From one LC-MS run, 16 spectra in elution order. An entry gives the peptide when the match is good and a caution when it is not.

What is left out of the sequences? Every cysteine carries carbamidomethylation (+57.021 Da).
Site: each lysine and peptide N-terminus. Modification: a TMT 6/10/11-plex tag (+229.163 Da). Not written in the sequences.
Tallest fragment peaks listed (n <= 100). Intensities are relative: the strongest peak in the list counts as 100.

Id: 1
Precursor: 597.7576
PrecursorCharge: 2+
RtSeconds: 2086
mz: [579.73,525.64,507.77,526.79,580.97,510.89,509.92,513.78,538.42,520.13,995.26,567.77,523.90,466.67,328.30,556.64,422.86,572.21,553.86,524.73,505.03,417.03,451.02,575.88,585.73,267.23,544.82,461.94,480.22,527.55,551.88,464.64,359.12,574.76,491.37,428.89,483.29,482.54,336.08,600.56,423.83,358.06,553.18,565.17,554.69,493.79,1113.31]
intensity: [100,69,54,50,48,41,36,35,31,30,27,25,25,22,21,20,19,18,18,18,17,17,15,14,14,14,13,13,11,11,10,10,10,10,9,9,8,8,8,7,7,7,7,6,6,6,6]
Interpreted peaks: no assignments
Plausible peptides: unidentified
Precursor neutral mass: 1193.501 Da

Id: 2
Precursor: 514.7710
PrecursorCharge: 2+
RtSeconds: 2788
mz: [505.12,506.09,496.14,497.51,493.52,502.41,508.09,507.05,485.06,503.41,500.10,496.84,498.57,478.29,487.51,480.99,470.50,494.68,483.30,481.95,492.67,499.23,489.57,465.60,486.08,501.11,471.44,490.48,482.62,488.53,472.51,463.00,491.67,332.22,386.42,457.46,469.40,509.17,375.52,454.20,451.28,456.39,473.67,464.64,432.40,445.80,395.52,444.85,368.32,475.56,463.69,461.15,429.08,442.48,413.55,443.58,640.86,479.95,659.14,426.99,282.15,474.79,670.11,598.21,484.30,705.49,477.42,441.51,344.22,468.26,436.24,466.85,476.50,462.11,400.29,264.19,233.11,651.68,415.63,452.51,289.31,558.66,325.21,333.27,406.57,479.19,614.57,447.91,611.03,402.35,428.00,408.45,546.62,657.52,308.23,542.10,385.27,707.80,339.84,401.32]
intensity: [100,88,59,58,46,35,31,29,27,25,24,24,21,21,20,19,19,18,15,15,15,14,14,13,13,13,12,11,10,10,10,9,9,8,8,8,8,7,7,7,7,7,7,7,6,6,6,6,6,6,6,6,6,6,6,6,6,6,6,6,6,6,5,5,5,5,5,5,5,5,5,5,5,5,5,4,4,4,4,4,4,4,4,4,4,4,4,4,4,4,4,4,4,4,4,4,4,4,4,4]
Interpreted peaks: no assignments
Plausible peptides: not identified
Precursor neutral mass: 1027.527 Da

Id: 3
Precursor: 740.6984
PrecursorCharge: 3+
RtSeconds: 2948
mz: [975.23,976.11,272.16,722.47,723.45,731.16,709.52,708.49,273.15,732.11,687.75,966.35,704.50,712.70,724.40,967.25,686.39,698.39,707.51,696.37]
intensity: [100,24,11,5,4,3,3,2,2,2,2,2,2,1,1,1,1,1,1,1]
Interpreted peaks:
m/z 272.16: y2
m/z 731.16: b13 2+
m/z 975.23: b18 2+
Plausible peptides:
1. SSGGQAQSSRPSTNTGTDPR 0.60
Precursor neutral mass: 2219.073 Da

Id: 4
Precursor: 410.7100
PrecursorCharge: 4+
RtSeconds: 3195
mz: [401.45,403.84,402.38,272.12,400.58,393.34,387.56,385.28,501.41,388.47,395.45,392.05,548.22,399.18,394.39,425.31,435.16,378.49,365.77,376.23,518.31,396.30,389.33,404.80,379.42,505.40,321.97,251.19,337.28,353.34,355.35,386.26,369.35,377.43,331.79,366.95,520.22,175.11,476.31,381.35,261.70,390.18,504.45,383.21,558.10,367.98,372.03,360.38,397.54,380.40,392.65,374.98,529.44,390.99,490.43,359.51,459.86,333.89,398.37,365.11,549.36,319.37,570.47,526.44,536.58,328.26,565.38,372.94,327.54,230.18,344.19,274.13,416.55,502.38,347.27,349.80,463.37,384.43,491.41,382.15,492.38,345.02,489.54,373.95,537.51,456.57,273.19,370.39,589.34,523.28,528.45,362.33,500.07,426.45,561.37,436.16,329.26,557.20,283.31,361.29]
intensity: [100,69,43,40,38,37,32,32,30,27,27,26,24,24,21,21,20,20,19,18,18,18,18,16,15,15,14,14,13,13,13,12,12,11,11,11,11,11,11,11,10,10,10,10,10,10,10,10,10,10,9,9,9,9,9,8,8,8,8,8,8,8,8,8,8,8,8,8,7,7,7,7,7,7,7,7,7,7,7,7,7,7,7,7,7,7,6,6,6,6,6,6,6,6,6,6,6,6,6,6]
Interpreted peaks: no assignments
Plausible peptides: not identified
Precursor neutral mass: 1638.811 Da

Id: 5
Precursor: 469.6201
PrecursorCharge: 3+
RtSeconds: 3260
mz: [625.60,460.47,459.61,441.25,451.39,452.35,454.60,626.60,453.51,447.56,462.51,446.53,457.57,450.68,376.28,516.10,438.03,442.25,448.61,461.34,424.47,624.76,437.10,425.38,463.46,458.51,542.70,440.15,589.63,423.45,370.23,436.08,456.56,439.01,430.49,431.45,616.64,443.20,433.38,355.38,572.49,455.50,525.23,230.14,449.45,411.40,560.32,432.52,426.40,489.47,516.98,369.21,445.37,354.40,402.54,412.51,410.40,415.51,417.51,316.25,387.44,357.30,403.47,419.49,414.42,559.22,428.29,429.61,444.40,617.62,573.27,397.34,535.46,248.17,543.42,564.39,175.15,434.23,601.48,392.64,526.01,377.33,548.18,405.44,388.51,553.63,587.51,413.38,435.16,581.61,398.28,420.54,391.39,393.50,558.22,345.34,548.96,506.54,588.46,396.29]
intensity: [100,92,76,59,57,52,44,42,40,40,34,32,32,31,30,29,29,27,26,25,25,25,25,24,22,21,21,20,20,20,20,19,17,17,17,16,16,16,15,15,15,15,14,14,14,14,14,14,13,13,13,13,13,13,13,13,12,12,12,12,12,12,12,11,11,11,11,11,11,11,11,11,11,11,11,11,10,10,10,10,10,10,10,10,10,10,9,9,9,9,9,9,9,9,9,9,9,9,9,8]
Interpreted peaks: no assignments
Plausible peptides: not identified
Precursor neutral mass: 1405.838 Da

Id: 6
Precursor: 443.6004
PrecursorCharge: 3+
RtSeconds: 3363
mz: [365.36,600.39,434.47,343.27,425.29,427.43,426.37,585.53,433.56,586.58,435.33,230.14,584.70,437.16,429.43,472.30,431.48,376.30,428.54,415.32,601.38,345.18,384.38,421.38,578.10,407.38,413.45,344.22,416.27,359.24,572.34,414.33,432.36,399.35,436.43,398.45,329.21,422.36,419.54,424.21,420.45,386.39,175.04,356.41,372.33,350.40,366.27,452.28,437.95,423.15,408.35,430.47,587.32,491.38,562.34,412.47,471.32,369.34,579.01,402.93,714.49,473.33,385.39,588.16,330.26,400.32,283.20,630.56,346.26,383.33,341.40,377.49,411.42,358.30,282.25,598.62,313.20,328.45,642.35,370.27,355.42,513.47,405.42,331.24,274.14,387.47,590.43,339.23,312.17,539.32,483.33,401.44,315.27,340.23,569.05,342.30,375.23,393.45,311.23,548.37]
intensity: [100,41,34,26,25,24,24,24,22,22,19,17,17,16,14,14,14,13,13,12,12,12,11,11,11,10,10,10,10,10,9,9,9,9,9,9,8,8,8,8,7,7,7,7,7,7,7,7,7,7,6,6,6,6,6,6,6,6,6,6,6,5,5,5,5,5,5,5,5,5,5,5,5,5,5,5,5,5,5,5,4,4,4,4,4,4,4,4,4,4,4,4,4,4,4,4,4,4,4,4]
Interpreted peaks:
m/z 175.04: y1
m/z 345.18: y3
m/z 587.32: y5
m/z 578.10: b8 2+
Plausible peptides:
1. NLEREIGLR 0.30
Precursor neutral mass: 1327.779 Da

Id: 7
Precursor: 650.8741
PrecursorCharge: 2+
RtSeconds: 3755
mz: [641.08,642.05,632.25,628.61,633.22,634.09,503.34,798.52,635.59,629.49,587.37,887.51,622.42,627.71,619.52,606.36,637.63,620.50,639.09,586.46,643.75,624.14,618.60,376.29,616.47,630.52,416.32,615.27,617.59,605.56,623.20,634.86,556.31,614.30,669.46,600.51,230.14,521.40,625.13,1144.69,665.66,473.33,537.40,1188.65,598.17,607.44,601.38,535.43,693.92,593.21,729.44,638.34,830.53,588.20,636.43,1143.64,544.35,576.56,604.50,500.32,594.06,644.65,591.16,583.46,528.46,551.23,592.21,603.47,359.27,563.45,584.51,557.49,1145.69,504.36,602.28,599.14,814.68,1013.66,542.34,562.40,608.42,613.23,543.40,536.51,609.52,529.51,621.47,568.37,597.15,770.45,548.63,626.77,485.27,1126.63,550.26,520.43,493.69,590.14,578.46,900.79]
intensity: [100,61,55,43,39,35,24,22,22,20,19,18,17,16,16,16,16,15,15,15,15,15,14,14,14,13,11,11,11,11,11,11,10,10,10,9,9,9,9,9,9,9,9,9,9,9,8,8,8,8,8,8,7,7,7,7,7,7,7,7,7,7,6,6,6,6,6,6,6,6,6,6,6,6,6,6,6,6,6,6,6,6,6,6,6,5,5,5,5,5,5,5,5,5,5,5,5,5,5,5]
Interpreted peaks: no assignments
Plausible peptides: unassigned
Precursor neutral mass: 1299.734 Da

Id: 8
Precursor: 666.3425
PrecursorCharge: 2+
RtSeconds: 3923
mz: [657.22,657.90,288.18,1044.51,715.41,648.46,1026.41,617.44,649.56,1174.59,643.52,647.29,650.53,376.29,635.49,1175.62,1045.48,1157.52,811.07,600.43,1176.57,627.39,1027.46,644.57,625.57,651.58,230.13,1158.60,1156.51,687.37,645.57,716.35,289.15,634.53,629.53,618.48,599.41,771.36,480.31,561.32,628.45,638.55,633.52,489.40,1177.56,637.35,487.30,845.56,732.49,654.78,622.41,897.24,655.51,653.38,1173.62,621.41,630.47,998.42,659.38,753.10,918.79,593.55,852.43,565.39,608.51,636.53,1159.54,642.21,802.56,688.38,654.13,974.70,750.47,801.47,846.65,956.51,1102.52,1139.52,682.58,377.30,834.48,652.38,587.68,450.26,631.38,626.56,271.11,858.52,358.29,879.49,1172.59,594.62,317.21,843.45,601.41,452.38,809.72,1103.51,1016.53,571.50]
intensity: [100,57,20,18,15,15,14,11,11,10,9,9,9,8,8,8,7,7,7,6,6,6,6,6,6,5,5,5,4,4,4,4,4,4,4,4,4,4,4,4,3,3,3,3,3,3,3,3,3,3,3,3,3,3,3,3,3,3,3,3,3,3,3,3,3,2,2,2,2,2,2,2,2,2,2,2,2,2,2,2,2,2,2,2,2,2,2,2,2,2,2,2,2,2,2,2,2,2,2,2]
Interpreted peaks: no assignments
Plausible peptides: no reliable match
Precursor neutral mass: 1330.670 Da

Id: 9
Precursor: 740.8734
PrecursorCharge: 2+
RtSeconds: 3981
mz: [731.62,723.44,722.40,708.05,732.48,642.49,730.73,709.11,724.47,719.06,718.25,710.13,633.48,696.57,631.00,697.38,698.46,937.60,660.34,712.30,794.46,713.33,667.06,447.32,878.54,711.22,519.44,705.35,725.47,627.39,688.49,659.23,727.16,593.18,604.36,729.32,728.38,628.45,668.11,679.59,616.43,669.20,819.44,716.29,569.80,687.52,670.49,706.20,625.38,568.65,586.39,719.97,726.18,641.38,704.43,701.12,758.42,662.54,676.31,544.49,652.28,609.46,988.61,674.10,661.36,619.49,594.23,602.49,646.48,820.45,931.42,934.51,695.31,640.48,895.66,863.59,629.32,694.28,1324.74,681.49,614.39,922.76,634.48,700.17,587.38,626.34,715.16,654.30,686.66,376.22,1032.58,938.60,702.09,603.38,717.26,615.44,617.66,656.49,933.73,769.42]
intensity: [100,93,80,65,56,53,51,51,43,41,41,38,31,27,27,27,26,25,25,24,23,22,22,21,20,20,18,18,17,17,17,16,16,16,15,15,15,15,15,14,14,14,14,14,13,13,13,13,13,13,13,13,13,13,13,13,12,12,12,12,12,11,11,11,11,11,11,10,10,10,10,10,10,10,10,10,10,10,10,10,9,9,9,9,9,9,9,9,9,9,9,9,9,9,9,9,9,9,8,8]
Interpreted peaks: no assignments
Plausible peptides: no confident match
Precursor neutral mass: 1479.732 Da

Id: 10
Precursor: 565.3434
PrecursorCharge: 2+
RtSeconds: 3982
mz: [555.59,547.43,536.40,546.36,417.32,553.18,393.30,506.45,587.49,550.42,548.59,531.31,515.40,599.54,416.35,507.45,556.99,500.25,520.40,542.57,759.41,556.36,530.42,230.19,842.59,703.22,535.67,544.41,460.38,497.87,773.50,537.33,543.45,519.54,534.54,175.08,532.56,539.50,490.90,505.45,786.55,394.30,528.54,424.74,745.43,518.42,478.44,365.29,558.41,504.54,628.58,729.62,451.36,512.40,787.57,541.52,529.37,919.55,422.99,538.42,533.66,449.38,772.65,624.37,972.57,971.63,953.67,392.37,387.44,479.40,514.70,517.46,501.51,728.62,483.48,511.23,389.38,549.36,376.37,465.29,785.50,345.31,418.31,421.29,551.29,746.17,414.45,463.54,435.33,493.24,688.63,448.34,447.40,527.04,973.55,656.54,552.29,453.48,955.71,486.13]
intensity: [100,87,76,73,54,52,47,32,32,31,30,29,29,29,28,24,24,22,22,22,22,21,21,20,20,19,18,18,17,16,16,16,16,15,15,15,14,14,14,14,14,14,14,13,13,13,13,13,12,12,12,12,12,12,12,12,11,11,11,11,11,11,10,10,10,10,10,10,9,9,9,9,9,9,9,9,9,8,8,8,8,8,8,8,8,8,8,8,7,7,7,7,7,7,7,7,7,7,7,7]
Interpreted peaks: no assignments
Plausible peptides: not identified
Precursor neutral mass: 1128.672 Da

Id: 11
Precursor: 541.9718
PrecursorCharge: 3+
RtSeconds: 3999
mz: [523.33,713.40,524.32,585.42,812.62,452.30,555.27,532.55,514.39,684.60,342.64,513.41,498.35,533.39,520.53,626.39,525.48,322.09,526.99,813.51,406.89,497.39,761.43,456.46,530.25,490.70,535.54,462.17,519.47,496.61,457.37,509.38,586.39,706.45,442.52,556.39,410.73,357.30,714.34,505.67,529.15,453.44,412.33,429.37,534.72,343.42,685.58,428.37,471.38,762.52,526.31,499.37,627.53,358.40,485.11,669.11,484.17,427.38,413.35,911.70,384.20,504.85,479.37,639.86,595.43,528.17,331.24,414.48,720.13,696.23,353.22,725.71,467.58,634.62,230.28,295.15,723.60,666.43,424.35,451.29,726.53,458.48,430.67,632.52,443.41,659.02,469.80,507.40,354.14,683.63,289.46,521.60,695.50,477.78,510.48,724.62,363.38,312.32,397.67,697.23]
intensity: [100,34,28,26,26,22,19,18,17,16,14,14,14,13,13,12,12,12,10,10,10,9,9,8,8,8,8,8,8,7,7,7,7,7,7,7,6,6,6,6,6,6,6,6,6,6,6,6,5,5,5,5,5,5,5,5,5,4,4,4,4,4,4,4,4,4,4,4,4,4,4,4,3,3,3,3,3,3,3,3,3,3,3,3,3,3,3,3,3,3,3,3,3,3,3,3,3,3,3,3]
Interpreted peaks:
m/z 498.35: y4
m/z 555.27: y5
m/z 626.39: y6
m/z 713.40: y7
m/z 406.89: y8 2+
m/z 520.53: y10 2+
m/z 585.42: b3
m/z 684.60: b4
m/z 812.62: b5
m/z 911.70: b6
m/z 456.46: b6 2+
m/z 499.37: y4 13C
m/z 556.39: y5 13C
m/z 586.39: b3 13C
m/z 627.53: y6 13C
m/z 685.58: b4 13C
m/z 714.34: y7 13C
m/z 813.51: b5 13C
Plausible peptides:
1. LELVQVSAGDHAR 0.85
Mass error: -0.5 ppm
Bond coverage: 7 of 12
Precursor neutral mass: 1622.894 Da
Stretches of unproven order: L1-L3, D10-R13

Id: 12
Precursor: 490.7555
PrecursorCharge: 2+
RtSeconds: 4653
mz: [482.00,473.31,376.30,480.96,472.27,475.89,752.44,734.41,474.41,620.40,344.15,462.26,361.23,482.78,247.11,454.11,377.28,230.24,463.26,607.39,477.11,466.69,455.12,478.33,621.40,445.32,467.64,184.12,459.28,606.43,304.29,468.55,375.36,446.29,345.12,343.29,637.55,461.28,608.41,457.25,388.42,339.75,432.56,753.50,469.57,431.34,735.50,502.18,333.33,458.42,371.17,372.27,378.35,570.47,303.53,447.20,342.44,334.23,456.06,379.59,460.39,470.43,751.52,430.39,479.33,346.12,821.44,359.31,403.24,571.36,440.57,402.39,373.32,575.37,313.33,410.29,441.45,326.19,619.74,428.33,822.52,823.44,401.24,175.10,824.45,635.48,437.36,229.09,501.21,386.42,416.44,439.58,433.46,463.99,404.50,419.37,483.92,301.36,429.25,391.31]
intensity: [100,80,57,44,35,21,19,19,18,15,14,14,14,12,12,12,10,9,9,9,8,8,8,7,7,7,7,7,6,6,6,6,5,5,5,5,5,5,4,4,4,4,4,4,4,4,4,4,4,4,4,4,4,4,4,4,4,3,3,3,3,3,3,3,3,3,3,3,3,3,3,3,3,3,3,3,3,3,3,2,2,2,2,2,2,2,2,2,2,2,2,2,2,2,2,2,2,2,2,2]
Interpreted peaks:
m/z 175.10: y1
m/z 304.29: y2
m/z 462.26: b2
m/z 344.15: y3-NH3
m/z 333.33: a1
m/z 361.23: y3 or b1
m/z 620.40: b4 or y6
m/z 482.00: parent-H2O 2+
Plausible peptides:
1. MTASGER 0.45
Precursor neutral mass: 979.496 Da

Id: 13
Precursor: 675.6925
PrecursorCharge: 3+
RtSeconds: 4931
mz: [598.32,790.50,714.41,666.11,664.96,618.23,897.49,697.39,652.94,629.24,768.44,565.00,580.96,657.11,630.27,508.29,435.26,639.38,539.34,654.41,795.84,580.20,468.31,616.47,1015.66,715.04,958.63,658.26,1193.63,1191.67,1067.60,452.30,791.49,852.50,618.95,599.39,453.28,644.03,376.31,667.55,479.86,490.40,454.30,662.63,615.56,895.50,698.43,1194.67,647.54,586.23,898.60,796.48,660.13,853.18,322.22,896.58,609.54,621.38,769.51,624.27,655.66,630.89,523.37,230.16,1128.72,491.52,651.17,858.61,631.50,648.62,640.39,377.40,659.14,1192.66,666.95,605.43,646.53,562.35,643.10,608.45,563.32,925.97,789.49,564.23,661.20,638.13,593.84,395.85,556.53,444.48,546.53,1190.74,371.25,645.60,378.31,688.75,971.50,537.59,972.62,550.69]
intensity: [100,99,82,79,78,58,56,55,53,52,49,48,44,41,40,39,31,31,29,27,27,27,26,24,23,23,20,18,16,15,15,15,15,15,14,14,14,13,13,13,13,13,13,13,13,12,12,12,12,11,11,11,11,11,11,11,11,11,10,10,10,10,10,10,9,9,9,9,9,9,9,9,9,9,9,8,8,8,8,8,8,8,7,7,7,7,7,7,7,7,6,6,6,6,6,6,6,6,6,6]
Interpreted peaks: no assignments
Plausible peptides: no peptide assigned
Precursor neutral mass: 2024.056 Da

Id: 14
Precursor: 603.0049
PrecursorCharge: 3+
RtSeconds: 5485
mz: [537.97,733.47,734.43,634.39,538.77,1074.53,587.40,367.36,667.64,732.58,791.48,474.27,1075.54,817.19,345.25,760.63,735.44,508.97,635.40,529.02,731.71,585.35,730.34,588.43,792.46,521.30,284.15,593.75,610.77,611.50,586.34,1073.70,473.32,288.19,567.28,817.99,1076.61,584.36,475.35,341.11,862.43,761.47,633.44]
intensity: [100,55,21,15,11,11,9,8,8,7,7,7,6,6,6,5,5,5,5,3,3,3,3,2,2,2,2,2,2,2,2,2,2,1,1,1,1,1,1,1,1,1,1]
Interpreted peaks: no assignments
Plausible peptides: no peptide assigned
Precursor neutral mass: 1805.993 Da

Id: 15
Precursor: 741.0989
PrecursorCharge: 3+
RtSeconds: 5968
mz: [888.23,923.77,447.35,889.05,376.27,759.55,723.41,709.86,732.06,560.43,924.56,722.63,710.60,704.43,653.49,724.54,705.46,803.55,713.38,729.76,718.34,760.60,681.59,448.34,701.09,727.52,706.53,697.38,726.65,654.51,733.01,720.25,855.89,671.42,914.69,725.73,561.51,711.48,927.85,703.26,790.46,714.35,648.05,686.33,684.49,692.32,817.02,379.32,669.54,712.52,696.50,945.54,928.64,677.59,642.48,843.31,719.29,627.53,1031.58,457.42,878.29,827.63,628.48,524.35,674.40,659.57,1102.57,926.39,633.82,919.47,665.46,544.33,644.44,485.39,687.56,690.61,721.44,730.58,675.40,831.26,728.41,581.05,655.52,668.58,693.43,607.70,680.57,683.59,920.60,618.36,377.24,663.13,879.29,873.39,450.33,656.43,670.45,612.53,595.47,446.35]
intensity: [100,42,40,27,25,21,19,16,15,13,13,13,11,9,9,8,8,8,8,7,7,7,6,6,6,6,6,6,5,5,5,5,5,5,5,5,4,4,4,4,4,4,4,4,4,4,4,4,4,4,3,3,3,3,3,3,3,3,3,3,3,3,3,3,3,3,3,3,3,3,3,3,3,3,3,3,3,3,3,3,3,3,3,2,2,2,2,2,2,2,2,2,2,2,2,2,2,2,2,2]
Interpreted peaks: no assignments
Plausible peptides: no reliable match
Precursor neutral mass: 2220.275 Da

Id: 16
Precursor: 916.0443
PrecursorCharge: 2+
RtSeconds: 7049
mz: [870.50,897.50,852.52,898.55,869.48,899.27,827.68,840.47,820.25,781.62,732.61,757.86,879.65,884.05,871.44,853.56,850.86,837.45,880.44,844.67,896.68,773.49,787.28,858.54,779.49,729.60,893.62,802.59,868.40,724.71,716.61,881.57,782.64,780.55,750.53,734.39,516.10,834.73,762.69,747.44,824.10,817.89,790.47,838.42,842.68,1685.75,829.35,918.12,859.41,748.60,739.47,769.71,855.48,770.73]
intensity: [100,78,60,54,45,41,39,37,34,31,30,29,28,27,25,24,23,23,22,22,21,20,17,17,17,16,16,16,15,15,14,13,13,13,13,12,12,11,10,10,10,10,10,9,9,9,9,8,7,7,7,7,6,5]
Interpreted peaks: no assignments
Plausible peptides: no confident match
Precursor neutral mass: 1830.074 Da

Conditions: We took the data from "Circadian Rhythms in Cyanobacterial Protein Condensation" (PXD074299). The biological source of the sample is Synechococcus elongatus PCC 7942 = FACHB-805. Sample details: strain: PCC 7942; time: dawn; extract: soluble supernatant fraction. The digestion used trypsin. Acquired on Orbitrap Fusion Lumos with CID. MS2 resolution: low (0.5 m/z tolerance).